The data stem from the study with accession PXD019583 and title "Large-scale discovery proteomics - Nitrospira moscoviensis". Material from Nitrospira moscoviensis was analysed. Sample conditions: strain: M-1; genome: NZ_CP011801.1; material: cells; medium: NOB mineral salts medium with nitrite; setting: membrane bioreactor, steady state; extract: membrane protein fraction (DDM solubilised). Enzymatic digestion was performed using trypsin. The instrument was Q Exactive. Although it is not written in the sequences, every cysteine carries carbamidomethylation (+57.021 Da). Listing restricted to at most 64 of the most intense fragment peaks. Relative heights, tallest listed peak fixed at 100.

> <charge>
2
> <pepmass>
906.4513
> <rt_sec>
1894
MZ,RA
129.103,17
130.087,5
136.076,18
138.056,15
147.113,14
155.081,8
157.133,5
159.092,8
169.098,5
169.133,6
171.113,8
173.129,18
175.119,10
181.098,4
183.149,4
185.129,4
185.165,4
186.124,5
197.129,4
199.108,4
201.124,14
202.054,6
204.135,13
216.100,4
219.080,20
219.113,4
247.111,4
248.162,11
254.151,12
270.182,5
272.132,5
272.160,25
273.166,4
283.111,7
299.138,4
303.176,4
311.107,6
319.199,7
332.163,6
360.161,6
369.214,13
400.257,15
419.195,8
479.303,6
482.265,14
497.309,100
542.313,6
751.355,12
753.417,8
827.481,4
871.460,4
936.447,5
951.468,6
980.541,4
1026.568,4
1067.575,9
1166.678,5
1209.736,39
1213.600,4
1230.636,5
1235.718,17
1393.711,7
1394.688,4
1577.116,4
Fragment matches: 147.11 y1; 248.16 y2; 319.20 y3; 482.27 y4; 753.42 y7; 980.54 y9; 1067.58 y10; 1230.64 y11; 1393.71 y12; 201.12 b2; 272.16 b3; 419.20 b4; 129.10 y1-H2O; 130.09 y1-NH3; 1213.60 y11-NH3; 254.15 b3-H2O; 173.13 a2; 332.16 int(LAM[Oxidation]); 136.08 imm. Y
Ranking:
  SLAM[Oxidation]YYSNLGTIYATK, probability 99%
Mods: oxidation on M4
Elemental formula: C82H126N18O26S
Calculated monoisotopic mass: 1810.8811 Da
Error: +3.8 ppm
Bond coverage: 11 of 15
Protein: Uncharacterized protein (NITMOv2_3620, A0A0K2GHC3)